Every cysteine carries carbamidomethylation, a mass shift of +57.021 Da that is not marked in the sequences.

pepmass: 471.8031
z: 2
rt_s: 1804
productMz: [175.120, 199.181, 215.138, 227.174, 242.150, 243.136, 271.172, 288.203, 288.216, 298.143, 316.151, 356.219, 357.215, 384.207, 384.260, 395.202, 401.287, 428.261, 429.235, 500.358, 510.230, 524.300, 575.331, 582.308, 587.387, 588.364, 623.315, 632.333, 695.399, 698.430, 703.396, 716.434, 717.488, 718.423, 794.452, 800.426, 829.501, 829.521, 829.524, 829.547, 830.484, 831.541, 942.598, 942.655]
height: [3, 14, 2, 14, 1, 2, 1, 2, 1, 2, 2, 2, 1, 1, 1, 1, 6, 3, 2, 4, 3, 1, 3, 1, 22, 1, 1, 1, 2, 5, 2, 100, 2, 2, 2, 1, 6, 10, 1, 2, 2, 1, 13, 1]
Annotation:
y(1)	175.120
a(2)	199.181
int. IE-CO	215.138
b(2)	227.174
int. IE	243.136
y(2)-NH3	271.172
y(2)	288.203
int. ESV	316.151
b(3)	356.219
y(3)-NH3	384.260
y(3)	401.287
int. IESV	429.235
y(4)	500.358
b(5)-H2O	524.300
y(5)	587.387
y(6)-H2O	698.430
y(6)	716.434
y(7)	829.521
precursor	942.598
Candidates:
1. IIESVILR - confident
PTMs: none
Elemental formula: C43H79N11O12
Precursor mass error: +0.7 ppm
Precursor neutral mass: 941.592 Da

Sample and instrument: Taxonomy: Schistosoma haematobium. Recorded for this sample: strain: Egyptian strain. Proteins were cut into peptides with trypsin. The mass spectrometer used for acquisition was TripleTOF 5600.